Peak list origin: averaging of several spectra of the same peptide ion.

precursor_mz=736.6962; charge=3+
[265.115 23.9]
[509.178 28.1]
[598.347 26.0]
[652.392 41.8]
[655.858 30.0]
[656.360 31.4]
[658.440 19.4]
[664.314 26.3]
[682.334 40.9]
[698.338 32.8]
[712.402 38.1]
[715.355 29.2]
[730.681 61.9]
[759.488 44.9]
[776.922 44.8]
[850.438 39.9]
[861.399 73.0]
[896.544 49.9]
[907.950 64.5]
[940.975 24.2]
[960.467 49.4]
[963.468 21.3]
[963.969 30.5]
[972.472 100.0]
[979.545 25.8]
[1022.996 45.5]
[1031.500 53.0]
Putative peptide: YTEDM(+15.99)ELDDAIHTAILTLK
P(correct): 0.99
PTMs: oxidation on M5
Share of listed intensity explained: 70%
Bond coverage: 11 of 18
Peaks accounted for:
- y6, 658.44
- y7 +T, 759.49
- y8 +H, 896.54
- y11++ +DAI, 598.35
- y12++ +D, 655.86
- y13++ +L, 712.40
- y14++ +E, 776.92
- y15++ +M(+15.99), 850.44
- y16++ +D, 907.95
- y17++ +E, 972.47
- y18++ +T, 1023.00
- y18+++, 682.33
- b2 +YT, 265.12
- b4 +ED, 509.18
- y17-H2O++, 963.47
- precursor-CH4SO+++, 715.36
- precursor-H2O+++, 730.68
- y12++ isotope, 656.36
- y17-H2O++ isotope, 963.97

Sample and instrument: Sample species: Zea mays. MS2 fragmentation method: CID.